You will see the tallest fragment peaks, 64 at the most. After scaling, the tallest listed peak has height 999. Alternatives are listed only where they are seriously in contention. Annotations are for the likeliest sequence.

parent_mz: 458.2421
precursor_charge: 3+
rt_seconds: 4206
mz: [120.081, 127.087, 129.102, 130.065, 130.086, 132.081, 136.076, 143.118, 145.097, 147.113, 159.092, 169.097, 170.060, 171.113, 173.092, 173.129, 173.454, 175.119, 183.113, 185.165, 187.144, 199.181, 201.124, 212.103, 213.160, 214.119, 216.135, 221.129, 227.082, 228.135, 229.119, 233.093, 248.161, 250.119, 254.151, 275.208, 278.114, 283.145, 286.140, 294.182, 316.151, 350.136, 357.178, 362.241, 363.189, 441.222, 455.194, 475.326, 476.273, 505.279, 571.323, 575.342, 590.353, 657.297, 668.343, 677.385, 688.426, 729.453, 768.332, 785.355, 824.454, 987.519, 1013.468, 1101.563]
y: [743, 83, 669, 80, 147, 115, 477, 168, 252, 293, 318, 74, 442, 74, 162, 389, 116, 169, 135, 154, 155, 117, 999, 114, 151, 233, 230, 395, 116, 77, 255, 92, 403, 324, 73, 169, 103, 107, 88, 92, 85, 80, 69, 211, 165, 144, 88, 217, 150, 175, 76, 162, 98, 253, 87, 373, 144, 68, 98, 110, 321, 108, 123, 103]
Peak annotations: 147.113: y1 +K | 275.208: y2 +K | 362.241: y3 +S | 475.326: y4 +L | 590.353: y5 +D | 677.385: y6 +S | 824.454: y7 +F | 987.519: y8 +Y | 1101.563: y9 +N | 173.092: b2 +AT | 129.102: y1-H2O | 130.086: y1-NH3 | 254.151: b3-H2O | 145.097: a2 | 316.151: internal SDL | 350.136: internal FSD | 120.081: Imm-F | 136.076: Imm-Y
Plausible peptides:
1. ATVNYFSDLSKK 99%
Molecular formula: C62H97N15O20 | Calculated monoisotopic mass: 1371.7034 Da | Precursor error: +0.8 ppm | Explained intensity: 36% | Bond coverage: 10 of 11 | From protein: DUF5105 domain-containing protein (HMPREF0397_0337, D5RAV2) | Species: Fusobacterium nucleatum | Order taken from the database: A1-T2
Further peaks fit a co-eluting peptide: WGIDLQSEHER [z=3] - 175.119: y1 | 441.222: y3 | 657.297: y5 | 785.355: y6 | 1013.468: y8

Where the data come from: Organism: Fusobacterium nucleatum subsp. nucleatum ATCC 23726. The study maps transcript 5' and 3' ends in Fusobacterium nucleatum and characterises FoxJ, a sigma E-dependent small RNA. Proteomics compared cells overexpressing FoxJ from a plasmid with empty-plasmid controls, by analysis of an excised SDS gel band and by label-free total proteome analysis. Experimental condition: strain: ATCC 23726; material: cells; genome: NZ_CP028109.1. Cleaved with trypsin. The mass spectrometer used was Orbitrap Fusion, with HCD as the fragmentation method.